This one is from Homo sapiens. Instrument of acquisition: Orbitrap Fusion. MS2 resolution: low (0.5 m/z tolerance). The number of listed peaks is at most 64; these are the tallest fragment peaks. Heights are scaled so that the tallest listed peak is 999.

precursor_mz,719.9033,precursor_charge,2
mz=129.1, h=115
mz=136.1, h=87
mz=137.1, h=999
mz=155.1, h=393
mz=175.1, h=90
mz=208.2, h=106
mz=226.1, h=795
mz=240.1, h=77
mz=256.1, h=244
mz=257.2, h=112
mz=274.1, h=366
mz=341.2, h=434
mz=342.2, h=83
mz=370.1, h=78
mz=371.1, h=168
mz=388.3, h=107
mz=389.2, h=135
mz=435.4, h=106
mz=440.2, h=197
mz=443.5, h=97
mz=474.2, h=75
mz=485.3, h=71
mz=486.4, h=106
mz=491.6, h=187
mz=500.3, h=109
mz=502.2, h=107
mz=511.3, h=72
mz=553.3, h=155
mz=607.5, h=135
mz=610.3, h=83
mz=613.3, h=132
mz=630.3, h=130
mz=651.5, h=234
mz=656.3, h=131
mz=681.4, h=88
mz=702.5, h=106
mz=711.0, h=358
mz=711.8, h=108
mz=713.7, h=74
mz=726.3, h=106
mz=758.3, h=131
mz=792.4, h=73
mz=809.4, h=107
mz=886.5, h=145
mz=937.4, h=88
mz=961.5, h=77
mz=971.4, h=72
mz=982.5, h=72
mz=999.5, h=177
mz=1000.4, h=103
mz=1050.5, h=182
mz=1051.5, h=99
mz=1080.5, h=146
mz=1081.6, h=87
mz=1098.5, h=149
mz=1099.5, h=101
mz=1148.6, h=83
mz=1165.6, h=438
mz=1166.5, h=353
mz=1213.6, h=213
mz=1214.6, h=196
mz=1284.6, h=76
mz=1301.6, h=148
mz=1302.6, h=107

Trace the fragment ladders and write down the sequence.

From precursor m/z 719.9033 and charge 2+, the neutral mass comes to 1437.792 Da.

y series, C-terminal residue first, counted from water plus a proton (19.018):
y? 155.1: +136.1 = a gap that this step does not resolve
y? 226.1: +71.0 = A
y? 341.2: +115.1 = D
y? 440.2: +99.0 = V
y? 553.3: +113.1 = L/I
y? 681.4: +128.1 = K/Q
y? 809.4: +128.0 = K/Q
y? 937.4: +128.0 = K/Q
y? 1050.5: +113.1 = L/I
y? 1165.6: +115.1 = D
y? 1301.6: +136.0 = a gap that this step does not resolve
Last y -> MH+ (whole peptide): 137.2 = H

Here is the b series, read from the N-terminus and starting from a proton (1.007):
b2 274.1: +273.1 = a gap that may be C(+57.02) + L/I, or S + W (this step gives no order)
b3 389.2: +115.1 = D
b4 502.2: +113.0 = L/I
b5 630.3: +128.1 = K/Q
b6 758.3: +128.0 = K/Q
b7 886.5: +128.2 = K/Q
b8 999.5: +113.0 = L/I
b9 1098.5: +99.0 = V
b10 1213.6: +115.1 = D
b11 1284.6: +71.0 = A
Spacing between the final b ion and MH+ minus water: 136.2 = a gap that this step does not resolve

These steps get as far as H[136.0 Da]DL(K/Q)(K/Q)(K/Q)LVDA[136.1 Da], leaving the gaps open. Read L as L or I.

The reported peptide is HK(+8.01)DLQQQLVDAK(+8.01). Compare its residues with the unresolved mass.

136.0: K(+8.01), 136.109 by calculation
136.1: K(+8.01), 136.109 by calculation
The whole peptide comes to 1437.791 Da, against 1437.792 measured.

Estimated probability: 99%
What each peak is: 155.1 is y(1), 226.1 is y(2), 341.2 is y(3), 440.2 is y(4), 553.3 is y(5), 681.4 is y(6), 809.4 is y(7), 937.4 is y(8), 1050.5 is y(9), 1165.6 is y(10), 1301.6 is y(11), 651.5 is y(11) 2+, 274.1 is b(2), 389.2 is b(3), 502.2 is b(4), 630.3 is b(5), 758.3 is b(6), 886.5 is b(7), 999.5 is b(8), 500.3 is b(8) 2+, 1098.5 is b(9), 1213.6 is b(10), 607.5 is b(10) 2+, 1284.6 is b(11), 137.1 is y(1)-H2O, 208.2 is y(2)-H2O, 792.4 is y(7)-NH3, 1148.6 is y(10)-NH3, 256.1 is b(2)-H2O, 371.1 is b(3)-H2O, 485.3 is b(4)-NH3, 613.3 is b(5)-NH3, 982.5 is b(8)-NH3, 1080.5 is b(9)-H2O, 474.2 is a(4), 971.4 is a(8), 711.0 is p-H2O 2+, 1000.4 is b(8) isotope, 1051.5 is y(9) isotope, 1099.5 is b(9) isotope, 1166.5 is y(10) isotope, 1214.6 is b(10) isotope, 1302.6 is y(11) isotope